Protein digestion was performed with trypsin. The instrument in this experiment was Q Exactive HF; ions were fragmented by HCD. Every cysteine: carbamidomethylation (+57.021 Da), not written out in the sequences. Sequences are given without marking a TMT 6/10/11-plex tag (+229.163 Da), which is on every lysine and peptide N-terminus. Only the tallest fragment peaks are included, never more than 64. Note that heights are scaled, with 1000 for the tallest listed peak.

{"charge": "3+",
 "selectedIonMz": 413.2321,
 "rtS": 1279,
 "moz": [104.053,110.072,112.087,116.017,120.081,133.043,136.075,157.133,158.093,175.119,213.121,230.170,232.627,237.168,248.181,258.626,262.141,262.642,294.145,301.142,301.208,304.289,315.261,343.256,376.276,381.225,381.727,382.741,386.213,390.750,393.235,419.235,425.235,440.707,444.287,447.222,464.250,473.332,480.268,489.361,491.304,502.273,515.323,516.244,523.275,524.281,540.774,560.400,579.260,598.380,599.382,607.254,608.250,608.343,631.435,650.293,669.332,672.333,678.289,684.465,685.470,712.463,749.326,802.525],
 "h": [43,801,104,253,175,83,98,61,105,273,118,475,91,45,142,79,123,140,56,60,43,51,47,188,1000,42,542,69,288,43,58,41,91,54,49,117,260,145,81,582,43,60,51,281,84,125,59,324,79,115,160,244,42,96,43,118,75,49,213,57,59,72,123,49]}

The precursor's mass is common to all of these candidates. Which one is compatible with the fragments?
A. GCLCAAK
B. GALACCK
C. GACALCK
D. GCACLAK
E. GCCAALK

E (GCCAALK).

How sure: 0.99
Peak labels:
m/z 133.043: imm. C(cam)
m/z 230.170: whole tag
m/z 376.276: y1+
m/z 447.222: b2+
m/z 489.361: y2+
m/z 560.400: y3+
m/z 579.260: a3+
m/z 607.254: b3+
m/z 631.435: y4+
m/z 650.293: a4+
m/z 678.289: b4+
m/z 749.326: b5+